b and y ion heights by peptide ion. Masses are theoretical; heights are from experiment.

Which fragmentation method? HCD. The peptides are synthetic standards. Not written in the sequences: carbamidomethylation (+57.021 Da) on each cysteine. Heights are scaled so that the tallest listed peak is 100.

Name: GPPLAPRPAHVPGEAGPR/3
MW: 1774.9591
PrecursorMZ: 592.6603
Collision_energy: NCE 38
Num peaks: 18
155.081 52 b2
175.119 38 y1
252.134 15 b3
272.172 6 y2
342.177 10 y7++
400.230 26 y4
436.255 5 b5
497.783 8 b10++
586.294 15 y6
670.863 14 y13++
683.347 71 y7
706.381 21 y14++
762.923 14 y15++
782.416 9 y8
811.450 100 y16++
857.499 7 b9
994.558 7 b10
1087.564 17 y11

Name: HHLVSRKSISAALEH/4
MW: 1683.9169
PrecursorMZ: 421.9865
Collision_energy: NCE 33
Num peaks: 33
138.066 3 b2++
156.077 100 y1
194.608 1 b3++
199.605 1 y3++
235.124 3 y4++
244.142 2 b6+++
244.142 2 b4++
270.642 1 y5++
275.125 37 b2
285.119 26 y2
315.851 2 b8+++
353.545 2 b9+++
365.709 1 b6++
382.556 2 b10+++
388.209 10 b3
398.203 23 y3
406.235 2 b11+++
429.756 4 b7++
469.241 32 y4
473.272 9 b8++
478.264 1 y9++
510.623 1 b14+++
516.627 2 y14+++
529.815 3 b9++
540.278 11 y5
573.331 3 b10++
599.831 3 y11++
608.849 3 b11++
627.310 8 y6
644.368 3 b12++
649.365 2 y12++
700.910 1 b13++
705.907 1 y13++

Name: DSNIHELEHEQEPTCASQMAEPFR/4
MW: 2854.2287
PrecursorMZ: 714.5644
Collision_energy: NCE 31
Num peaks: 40
175.119 12 y1
203.066 1 b2
210.124 5 y3++
310.164 1 y5++
317.109 6 b3
322.187 3 y2
375.684 3 y6++
419.240 70 y3
439.713 1 y7++
483.229 1 y8++
487.880 3 b12+++
538.244 2 b9++
548.283 35 y4
553.913 7 b14+++
567.252 5 b5
602.765 4 b10++
607.257 1 b15+++
619.320 100 y5
659.946 9 b17+++
666.794 10 b11++
696.295 6 b6
731.316 66 b12++
746.313 2 b19+++
750.360 72 y6
779.842 6 b13++
809.379 5 b7
830.366 19 b14++
878.419 25 y7
910.381 14 b15++
938.421 5 b8
945.900 11 b16++
965.451 14 y8
989.416 6 b17++
1036.488 4 y9
1053.445 6 b18++
1075.480 3 b9
1196.519 1 y10
1204.523 3 b10
1332.582 4 b11
1461.624 13 b12

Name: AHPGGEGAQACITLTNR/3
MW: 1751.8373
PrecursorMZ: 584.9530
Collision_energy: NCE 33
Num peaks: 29
175.119 8 y1
209.103 19 b2
275.124 1 b6++
289.162 4 y2
302.674 1 y5++
303.635 4 b7++
306.156 1 b3
339.154 13 b8++
363.178 1 b4
390.210 26 y3
403.183 14 b9++
420.199 1 b5
438.702 8 b10++
503.294 28 y4
518.717 2 b11++
549.242 6 b6
575.259 2 b12++
604.341 100 y5
606.263 21 b7
677.300 28 b8
717.425 45 y6
772.878 3 y15++
805.359 23 b9
876.396 20 b10
877.456 38 y7
948.493 23 y8
1036.427 10 b11
1076.552 2 y9
1149.511 1 b12

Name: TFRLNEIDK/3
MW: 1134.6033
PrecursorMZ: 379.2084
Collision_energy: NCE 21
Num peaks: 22
147.113 7 y1
188.116 1 y3++
203.116 3 b3++
249.123 2 b2
252.637 1 y4++
259.658 1 b4++
262.140 10 y2
309.658 1 y5++
316.679 2 b5++
366.200 1 y6++
375.224 11 y3
381.201 3 b6++
405.224 3 b3
444.251 46 y7++
495.256 1 b8++
504.266 8 y4
517.785 100 y8++
618.309 3 y5
632.352 4 b5
731.393 1 y6
761.394 5 b6
874.478 1 b7

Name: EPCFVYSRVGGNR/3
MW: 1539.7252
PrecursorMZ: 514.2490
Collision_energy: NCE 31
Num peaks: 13
175.119 5 y1
227.103 1 b2
329.691 2 y6++
346.183 1 y3
373.207 19 y7++
387.133 1 b3
403.205 5 y4
454.738 100 y8++
502.273 4 y5
504.273 85 y9++
577.807 68 y10++
657.822 52 y11++
706.349 2 y12++

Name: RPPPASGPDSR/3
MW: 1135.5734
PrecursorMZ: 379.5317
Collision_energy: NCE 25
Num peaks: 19
176.111 22 b3++
224.637 20 b4++
237.619 73 y4++
254.161 100 b2
262.151 62 y2
266.130 19 y5++
309.646 5 y6++
351.214 11 b3
377.178 23 y3
393.691 3 y8++
442.217 7 y9++
474.231 42 y4
519.304 40 b5
531.252 32 y5
606.336 13 b6
618.284 51 y6
663.357 11 b7
689.321 14 y7
786.374 5 y8

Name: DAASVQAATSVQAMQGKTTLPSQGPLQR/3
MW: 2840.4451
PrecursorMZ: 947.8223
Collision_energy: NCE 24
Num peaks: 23
175.119 12 y1
187.071 18 b2
258.108 22 b3
345.140 26 b4
441.743 8 y8++
444.209 18 b5
572.267 9 b6
643.305 16 b7
714.342 17 b8
755.920 10 y14++
856.959 15 y16++
882.479 69 y8
920.989 19 y17++
970.523 17 y18++
1001.490 27 b11
1014.039 30 y19++
1064.563 52 y20++
1100.081 95 y21++
1135.600 65 y22++
1136.566 41 b23++
1199.629 100 y23++
1249.163 21 y24++
1292.679 20 y25++